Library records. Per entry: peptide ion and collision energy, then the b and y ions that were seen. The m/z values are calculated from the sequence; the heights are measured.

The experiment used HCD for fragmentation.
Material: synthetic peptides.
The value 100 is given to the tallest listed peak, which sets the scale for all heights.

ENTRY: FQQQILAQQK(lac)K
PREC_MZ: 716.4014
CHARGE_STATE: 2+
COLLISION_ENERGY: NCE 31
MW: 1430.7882
147.113/36 <y1>;
276.134/75 <b2>;
347.229/48 <y2>;
394.237/3 <y6²⁺>;
404.193/32 <b3>;
475.287/26 <y3>;
532.251/16 <b4>;
578.838/3 <y9²⁺>;
603.346/36 <y4>;
642.867/3 <y10²⁺>;
645.336/17 <b5>;
674.383/85 <y5>;
758.420/3 <b6>;
787.467/100 <y6>;
900.551/71 <y7>;
957.515/2 <b8>;
1028.610/33 <y8>;
1156.668/30 <y9>
//

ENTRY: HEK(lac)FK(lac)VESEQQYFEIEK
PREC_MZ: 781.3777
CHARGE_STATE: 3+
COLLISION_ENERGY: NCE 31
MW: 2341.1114
147.113/50 <y1>;
195.123/9 <y3²⁺>;
267.109/18 <b2>;
276.155/48 <y2>;
389.239/49 <y3>;
407.708/95 <b5²⁺>;
457.243/12 <b6²⁺>;
467.225/31 <b3>;
518.282/25 <y4>;
521.764/9 <b7²⁺>;
565.280/15 <b8²⁺>;
607.290/2 <y9²⁺>;
614.293/28 <b4>;
650.806/1 <y10²⁺>;
665.350/42 <y5>;
693.830/13 <b10²⁺>;
757.860/4 <b11²⁺>;
814.409/100 <b5>;
828.414/55 <y6>;
839.391/21 <b12²⁺>;
913.478/76 <b6>;
938.454/13 <y14²⁺>;
956.472/54 <y7>;
1042.520/57 <b7>;
1084.531/31 <y8>;
1129.552/14 <b8>;
1258.595/7 <b9>;
1300.606/10 <y10>;
1386.654/17 <b10>;
1429.648/11 <y11>;
1514.712/2 <b11>
//

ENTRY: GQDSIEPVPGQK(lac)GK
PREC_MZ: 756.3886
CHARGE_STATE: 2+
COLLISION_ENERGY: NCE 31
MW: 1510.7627
147.113/2 <y1>;
186.087/18 <b2>;
204.134/5 <y2>;
301.114/11 <b3>;
388.146/10 <b4>;
404.250/8 <y3>;
441.756/2 <y8²⁺>;
501.230/4 <b5>;
532.309/2 <y4>;
589.330/3 <y5>;
630.273/2 <b6>;
663.849/1 <y12²⁺>;
686.383/100 <y6>;
727.326/1 <b7>;
785.452/4 <y7>;
826.394/3 <b8>;
882.504/48 <y8>;
1011.547/17 <y9>;
1108.527/1 <b11>;
1124.631/3 <y10>;
1211.663/3 <y11>;
1326.690/1 <y12>
//

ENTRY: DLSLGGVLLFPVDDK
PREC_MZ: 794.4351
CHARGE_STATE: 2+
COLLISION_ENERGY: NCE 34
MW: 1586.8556
147.113/7 <y1>;
229.118/26 <b2>;
262.140/12 <y2>;
316.150/19 <b3>;
377.167/24 <y3>;
476.235/4 <y4>;
543.277/3 <b6>;
573.288/100 <y5>;
642.346/5 <b7>;
720.356/39 <y6>;
755.430/2 <b8>;
833.440/13 <y7>;
946.524/22 <y8>;
1045.593/3 <y9>;
1102.614/7 <y10>;
1159.636/20 <y11>;
1272.720/5 <y12>;
1359.752/3 <y13>
//

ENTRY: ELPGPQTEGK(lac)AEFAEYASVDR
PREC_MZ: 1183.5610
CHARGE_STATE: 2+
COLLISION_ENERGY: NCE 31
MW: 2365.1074
175.119/21 <y1>;
243.134/5 <b2>;
290.146/8 <y2>;
389.214/2 <y3>;
476.246/8 <y4>;
547.283/4 <y5>;
622.320/1 <b6>;
710.347/8 <y6>;
839.389/6 <y7>;
910.423/5 <b16²⁺>;
910.427/5 <y8>;
985.461/12 <y17²⁺>;
1013.971/4 <y18²⁺>;
1057.495/6 <y9>;
1062.498/100 <y19²⁺>;
1109.547/1 <b10>;
1180.584/1 <b11>;
1186.537/8 <y10>;
1257.575/11 <y11>;
1309.627/1 <b12>;
1514.712/8 <y13>;
1643.755/1 <y14>;
1744.802/4 <y15>;
1819.839/1 <b16>
//

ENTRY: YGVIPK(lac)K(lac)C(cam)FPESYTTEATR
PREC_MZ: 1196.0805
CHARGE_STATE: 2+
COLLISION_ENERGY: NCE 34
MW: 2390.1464
175.119/26 <y1>;
221.092/65 <b2>;
320.160/67 <b3>;
347.204/12 <y3>;
577.294/10 <y5>;
678.342/7 <y6>;
841.405/7 <y7>;
928.437/20 <y8>;
1154.532/100 <y10>;
1301.601/38 <y11>
//

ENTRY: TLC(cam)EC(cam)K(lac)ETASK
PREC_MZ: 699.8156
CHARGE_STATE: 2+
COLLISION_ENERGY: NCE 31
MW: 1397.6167
147.113/61 <y1>;
215.139/100 <b2>;
234.145/66 <y2>;
305.182/48 <y3>;
368.198/2 <y6²⁺>;
406.230/75 <y4>;
432.683/2 <b6²⁺>;
497.204/6 <b7²⁺>;
535.272/61 <y5>;
649.292/8 <y10²⁺>;
735.388/45 <y6>;
895.419/2 <y7>;
993.402/1 <b7>;
1165.486/1 <b9>;
1184.492/3 <y9>
//

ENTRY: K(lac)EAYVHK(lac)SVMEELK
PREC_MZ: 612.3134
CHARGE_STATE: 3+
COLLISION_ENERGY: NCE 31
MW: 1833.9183
147.113/79 <y1>;
260.197/49 <y2>;
325.165/4 <y5²⁺>;
330.166/40 <b2>;
389.239/17 <y3>;
400.701/7 <b6²⁺>;
401.203/32 <b3>;
500.759/3 <b7²⁺>;
518.273/14 <y8²⁺>;
518.282/14 <y4>;
544.275/14 <b8²⁺>;
564.266/14 <b4>;
586.803/54 <y9²⁺>;
593.809/16 <b9²⁺>;
636.337/34 <y10²⁺>;
649.323/22 <y5>;
659.329/5 <b10²⁺>;
663.335/13 <b5>;
717.869/16 <y11²⁺>;
723.850/3 <b11²⁺>;
748.391/17 <y6>;
753.387/100 <y12²⁺>;
788.372/11 <b12²⁺>;
800.394/32 <b6>;
817.908/37 <y13²⁺>;
835.423/64 <y7>;
1000.510/4 <b7>;
1035.539/55 <y8>;
1087.542/4 <b8>;
1172.598/15 <y9>;
1186.610/7 <b9>;
1271.666/2 <y10>;
1317.651/1 <b10>
//

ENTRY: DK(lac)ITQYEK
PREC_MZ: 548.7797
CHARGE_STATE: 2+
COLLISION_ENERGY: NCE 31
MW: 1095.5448
147.113/44 <y1>;
276.155/14 <y2>;
316.150/94 <b2>;
429.234/14 <b3>;
439.219/36 <y3>;
491.266/8 <y7²⁺>;
530.282/15 <b4>;
567.277/13 <y4>;
658.341/2 <b5>;
668.325/89 <y5>;
781.409/100 <y6>;
821.404/2 <b6>;
950.447/1 <b7>
//

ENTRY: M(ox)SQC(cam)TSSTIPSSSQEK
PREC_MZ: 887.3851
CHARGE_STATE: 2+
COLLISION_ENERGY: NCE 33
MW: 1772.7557
147.113/4 <y1>;
235.075/5 <b2>;
363.133/16 <b3>;
491.246/8 <y4>;
578.278/4 <y5>;
762.363/100 <y7>;
875.447/7 <y8>;
976.495/5 <y9>;
1063.527/12 <y10>;
1150.559/11 <y11>;
1251.606/7 <y12>
//

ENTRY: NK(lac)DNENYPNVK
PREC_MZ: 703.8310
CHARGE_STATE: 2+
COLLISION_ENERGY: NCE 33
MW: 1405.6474
147.113/36 <y1>;
246.181/15 <y2>;
315.166/45 <b2>;
360.224/48 <y3>;
430.193/9 <b3>;
457.277/100 <y4>;
544.236/2 <b4>;
620.340/18 <y5>;
673.279/3 <b5>;
734.383/17 <y6>;
787.322/3 <b6>;
863.426/7 <y7>;
950.385/4 <b7>;
977.469/24 <y8>;
1092.496/54 <y9>
//

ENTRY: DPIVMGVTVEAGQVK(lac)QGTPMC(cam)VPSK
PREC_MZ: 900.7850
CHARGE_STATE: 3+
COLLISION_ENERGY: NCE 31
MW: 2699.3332
147.113/29 <y1>;
166.102/2 <y3²⁺>;
213.087/21 <b2>;
234.145/13 <y2>;
326.171/38 <b3>;
331.198/100 <y3>;
425.239/25 <b4>;
430.266/25 <y4>;
556.280/18 <b5>;
613.301/13 <b6>;
712.370/29 <b7>;
721.337/2 <y6>;
794.895/2 <y14²⁺>;
798.919/10 <b15²⁺>;
813.417/8 <b8>;
818.390/1 <y7>;
912.486/5 <b9>;
976.459/8 <y9>;
990.509/7 <b19²⁺>;
1041.529/12 <b10>;
1073.038/2 <y20²⁺>;
1112.566/8 <b11>;
1169.587/7 <b12>;
1234.105/1 <b23²⁺>;
1297.646/4 <b13>;
1304.634/3 <y11>;
1396.714/2 <b14>;
1531.761/1 <y13>
//